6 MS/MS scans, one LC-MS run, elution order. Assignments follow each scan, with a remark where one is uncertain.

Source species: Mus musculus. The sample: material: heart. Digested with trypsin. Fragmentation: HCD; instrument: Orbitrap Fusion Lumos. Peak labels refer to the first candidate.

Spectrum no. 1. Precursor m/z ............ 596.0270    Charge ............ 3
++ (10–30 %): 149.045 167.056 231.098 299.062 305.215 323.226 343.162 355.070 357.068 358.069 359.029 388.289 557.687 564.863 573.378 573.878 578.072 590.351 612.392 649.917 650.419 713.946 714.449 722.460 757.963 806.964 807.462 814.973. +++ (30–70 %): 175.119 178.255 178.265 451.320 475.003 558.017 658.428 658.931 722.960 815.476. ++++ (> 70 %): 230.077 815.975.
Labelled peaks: y1 (175.119), y5 (612.392), y7 2+ (573.378), y9 2+ (658.428), y10 2+ (722.460), y12 3+ (557.687), b2 (230.077), b3 (343.162), y7-NH3 2+ (564.863), y9-NH3 2+ (649.917), y10-NH3 2+ (713.946), precursor-NH3 3+ (590.351), cleaved tag (305.215), y7 2+ iso1 (573.878), y9-NH3 2+ iso1 (650.419), y9 2+ iso1 (658.931), y10-NH3 2+ iso1 (714.449), y10 2+ iso1 (722.960)
Suggested sequence: DNIQGITK(tmtpro)PAIRR
Confidence in the match: confident, 99%
Modified residues: a TMTpro tag on K8
Elemental formula: C71[13C]7H137N23[15N]2O22
Cleavages seen: 7 of 12
From protein: Histone H4 (H4c1, P62806)

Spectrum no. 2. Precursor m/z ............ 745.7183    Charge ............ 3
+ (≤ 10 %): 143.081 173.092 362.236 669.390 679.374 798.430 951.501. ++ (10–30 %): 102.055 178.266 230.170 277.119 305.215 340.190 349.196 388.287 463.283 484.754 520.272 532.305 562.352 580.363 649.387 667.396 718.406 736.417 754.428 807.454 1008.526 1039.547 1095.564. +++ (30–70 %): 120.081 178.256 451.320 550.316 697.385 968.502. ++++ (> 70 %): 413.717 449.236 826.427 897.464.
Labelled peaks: y1 (451.320), y2 (580.363), y3 (667.396), y4 (736.417), y5 (807.454), y7 (951.501), y8 (1008.526), y9 (1095.564), b1 (362.236), b2 (463.283), b3 (550.316), b4 (697.385), b5 (826.427), b6 (897.464), b7 (968.502), b8 (1039.547), y2-H2O (562.352), y3-H2O (649.387), y4-H2O (718.406), b3-H2O (532.305), b4-H2O (679.374), a4 (669.390), a5 (798.430), AA internal (143.081), AT internal (173.092), FE internal (277.119), immonium E (102.055), immonium F (120.081), cleaved tag (305.215)
Suggested sequence: (tmtpro)-GTSFEAAATSGGSAS(-h2o)SEK(tmtpro)
Confidence in the match: possible, 60%
Other contenders: (tmtpro)-GTSFEAAATSGGSASS(-h2o)EK(tmtpro) [unlikely, 20%]

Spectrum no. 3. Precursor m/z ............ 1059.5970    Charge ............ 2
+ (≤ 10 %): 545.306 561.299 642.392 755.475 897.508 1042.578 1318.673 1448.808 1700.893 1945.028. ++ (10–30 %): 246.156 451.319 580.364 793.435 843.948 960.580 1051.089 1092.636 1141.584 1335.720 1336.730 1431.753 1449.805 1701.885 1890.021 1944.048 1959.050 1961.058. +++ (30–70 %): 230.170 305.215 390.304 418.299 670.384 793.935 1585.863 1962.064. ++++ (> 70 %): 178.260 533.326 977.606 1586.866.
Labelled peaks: y1 (451.319), y2 (580.364), y5 (977.606), y6 (1092.636), y8 (1335.720), y9 (1448.808), y10 (1585.863), y10 2+ (793.435), y11 (1700.893), b1 (418.299), b2 (533.326), b3 (670.384), b5 (897.508), b7 (1141.584), y5-NH3 (960.580), a1 (390.304), a3 (642.392), precursor-NH3 2+ (1051.089), cleaved tag (305.215), y8 iso1 (1336.730), y10 iso1 (1586.866), y11 iso1 (1701.885)
Suggested sequence: (tmtpro)-IDHLNEDQLREK(tmtpro)
Confidence in the match: confident, 99%
Modified residues: a TMTpro tag on the N-terminus and a TMTpro tag on K12
Elemental formula: C79[13C]14H154N22[15N]4O29
Cleavages seen: 9 of 11
From protein: Troponin T, cardiac muscle (Tnnt2, P50752)

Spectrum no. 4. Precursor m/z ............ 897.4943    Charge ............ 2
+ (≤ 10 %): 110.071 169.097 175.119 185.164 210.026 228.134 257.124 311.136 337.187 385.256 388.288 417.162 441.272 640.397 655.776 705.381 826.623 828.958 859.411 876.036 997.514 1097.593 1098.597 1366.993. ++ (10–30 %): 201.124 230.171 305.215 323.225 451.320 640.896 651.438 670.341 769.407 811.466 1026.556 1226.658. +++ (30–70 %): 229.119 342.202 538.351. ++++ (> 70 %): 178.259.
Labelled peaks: y1 (451.320), y2 (538.351), y3 (651.438), y4 (811.466), y6 (1026.556), y7 (1097.593), b2 (229.119), b3 (342.202), b4 (441.272), a2 (201.124), cleaved tag (305.215), y7 iso1 (1098.597)
Suggested sequence: DLLVQQASQC(cam)LSK(tmtpro)
Confidence in the match: confident, 99%
Modified residues: carbamidomethylation on C10 and a TMTpro tag on K13
Elemental formula: C70[13C]7H133N19[15N]2O25S
Cleavages seen: 9 of 12
From protein: Heterogeneous nuclear ribonucleoprotein U-like protein 2 (Hnrnpul2, Q00PI9)

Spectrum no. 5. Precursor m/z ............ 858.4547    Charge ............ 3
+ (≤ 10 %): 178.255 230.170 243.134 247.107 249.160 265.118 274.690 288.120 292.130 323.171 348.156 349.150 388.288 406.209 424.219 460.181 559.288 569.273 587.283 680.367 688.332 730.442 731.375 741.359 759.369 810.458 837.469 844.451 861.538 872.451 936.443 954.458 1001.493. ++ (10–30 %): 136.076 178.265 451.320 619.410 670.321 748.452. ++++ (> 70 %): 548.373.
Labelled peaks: y1 (451.320), y2 (548.373), y2 2+ (274.690), y3 (619.410), y4 (748.452), y5 (861.538), y13 2+ (810.458), b8 (954.458), y4-H2O (730.442), b8-H2O (936.443), a2 (249.160), IE internal (243.134), YT-H2O internal (247.107), YT internal (265.118), TEG internal (288.120), YQ internal (292.130), PPGA internal (323.171), GYQ internal (349.150), PPGAT internal (424.219), PPGATY internal (587.283), immonium Y (136.076)
Suggested sequence: LYTEGYQVPPGATYTAIEAPK(tmtpro)
Confidence in the match: probable, 90%
Modified residues: a TMTpro tag on K21
Elemental formula: C113[13C]7H182N24[15N]2O36
Cleavages seen: 6 of 20
From protein: NADH dehydrogenase [ubiquinone] iron-sulfur protein 2, mitochondrial (Ndufs2, Q91WD5)

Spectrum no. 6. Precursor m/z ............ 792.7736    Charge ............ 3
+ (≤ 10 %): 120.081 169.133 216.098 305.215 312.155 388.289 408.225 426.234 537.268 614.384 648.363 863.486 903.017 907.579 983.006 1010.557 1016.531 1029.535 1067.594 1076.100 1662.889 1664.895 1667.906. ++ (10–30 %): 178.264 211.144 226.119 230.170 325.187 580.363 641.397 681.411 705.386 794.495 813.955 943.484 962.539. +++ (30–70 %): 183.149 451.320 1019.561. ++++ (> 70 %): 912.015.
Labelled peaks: y1 (451.320), y2 (580.363), y3 (681.411), y4 (794.495), y5 (907.579), y8 2+ (641.397), y11 2+ (813.955), y12 2+ (863.486), y13 2+ (912.015), y14 2+ (962.539), y15 2+ (1019.561), y16 2+ (1076.100), b3 (226.119), y13-H2O 2+ (903.017), y15-H2O 2+ (1010.557), y16-NH3 2+ (1067.594), b6-NH3 (537.268), PL-CO internal (183.149), PL internal (211.144), NT internal (216.098), PLN internal (325.187), PLNT internal (426.234), immonium F (120.081), cleaved tag (305.215)
Suggested sequence: GAPLNTPVTEDRFAILTEK(tmtpro)
Confidence in the match: confident, 99%
Modified residues: a TMTpro tag on K19
Elemental formula: C100[13C]7H175N25[15N]2O33
Cleavages seen: 12 of 18
From protein: Electron transfer flavoprotein-ubiquinone oxidoreductase, mitochondrial (Etfdh, Q921G7)